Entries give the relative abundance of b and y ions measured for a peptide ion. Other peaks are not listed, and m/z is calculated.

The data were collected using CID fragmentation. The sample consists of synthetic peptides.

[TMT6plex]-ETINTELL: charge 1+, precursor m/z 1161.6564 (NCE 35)
359.213;4 b1
460.260;9 b2
573.345;13 b3
687.387;21 b4
788.435;20 b5
917.478;93 b6
1030.562;100 b7

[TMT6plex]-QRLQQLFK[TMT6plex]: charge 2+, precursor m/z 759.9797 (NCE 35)
358.229;6 b1
376.276;98 y1
442.269;1 b5++
498.811;3 b6++
503.318;1 y6++
514.330;11 b2
523.344;21 y2
572.345;4 b7++
581.369;17 y7++
627.414;7 b3
636.428;15 y3
764.487;2 y4
883.531;6 b5
892.545;10 y5
996.615;13 b6
1005.629;13 y6
1143.684;100 b7
1161.731;19 y7

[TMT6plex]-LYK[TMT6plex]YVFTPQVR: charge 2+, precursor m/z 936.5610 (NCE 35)
343.254;15 b1
402.246;2 y3
423.745;1 y7++
499.299;46 y4
505.277;4 y8++
506.318;6 b2
563.357;15 b5++
600.346;32 y5
636.891;12 b6++
683.906;12 y9++
687.415;31 b7++
735.942;2 b8++
747.415;100 y6
765.438;36 y10++
799.971;61 b9++
846.483;32 y7
849.505;49 b10++
863.576;67 b3
1009.547;65 y8
1026.639;36 b4
1125.707;51 b5
1272.776;62 b6
1366.804;38 y9
1373.823;81 b7
1529.868;56 y10
1598.935;12 b9
1698.003;43 b10

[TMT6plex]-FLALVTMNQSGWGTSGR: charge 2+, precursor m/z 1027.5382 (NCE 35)
319.172;2 y3
377.239;31 b1
420.220;2 y4
477.242;12 y5
490.323;43 b2
525.242;1 y10++
561.360;89 b3
663.321;8 y6
674.444;100 b4
720.342;14 y7
747.362;4 y14++
773.512;75 b5
782.880;3 y15++
807.374;24 y8
839.422;1 y16++
874.560;31 b6
935.433;14 y9
1005.600;26 b7
1049.476;30 y10
1119.643;10 b8
1180.516;32 y11
1247.702;10 b9
1281.564;95 y12
1334.734;6 b10
1380.632;52 y13
1391.755;6 b11
1493.717;27 y14
1564.754;28 y15
1577.835;5 b12
1634.856;2 b13
1677.838;13 y16
1735.904;2 b14
1879.957;2 b16

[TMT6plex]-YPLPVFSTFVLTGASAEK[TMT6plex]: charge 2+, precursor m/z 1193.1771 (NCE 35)
376.276;23 y1
393.234;52 b1
490.286;14 b2
505.318;20 y2
576.355;23 y3
603.370;78 b3
626.361;1 y10++
663.387;37 y4
700.423;8 b4
734.425;20 y5
791.446;83 y6
799.492;48 b5
843.469;9 y14++
891.996;12 y15++
892.494;87 y7
946.560;26 b6
948.538;1 y16++
997.064;9 y17++
1005.578;100 y8
1033.592;19 b7
1104.646;51 y9
1134.640;17 b8
1251.715;38 y10
1281.708;25 b9
1352.762;34 y11
1380.776;47 b10
1439.794;48 y12
1493.861;30 b11
1586.863;63 y13
1594.908;17 b12
1651.930;3 b13
1685.931;5 y14
1722.967;7 b14
1782.984;88 y15
1809.999;7 b15
1881.036;3 b16
1896.068;6 y16
1993.121;94 y17

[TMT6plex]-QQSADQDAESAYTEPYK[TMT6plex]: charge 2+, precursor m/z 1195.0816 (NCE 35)
358.229;4 b1
376.276;11 y1
486.287;7 b2
539.339;5 y2
573.319;6 b3
636.392;100 y3
644.357;9 b4
759.383;60 b5
765.434;13 y4
866.482;22 y5
887.442;11 b6
1002.469;74 b7
1029.545;24 y6
1073.506;14 b8
1100.583;10 y7
1202.549;8 b9
1289.581;9 b10
1316.657;8 y9
1360.618;12 b11
1387.694;45 y10
1502.721;5 y11
1523.681;15 b12
1624.729;8 b13
1630.780;22 y12
1745.807;6 y13
1753.771;44 b14
1816.844;2 y14
1903.876;4 y15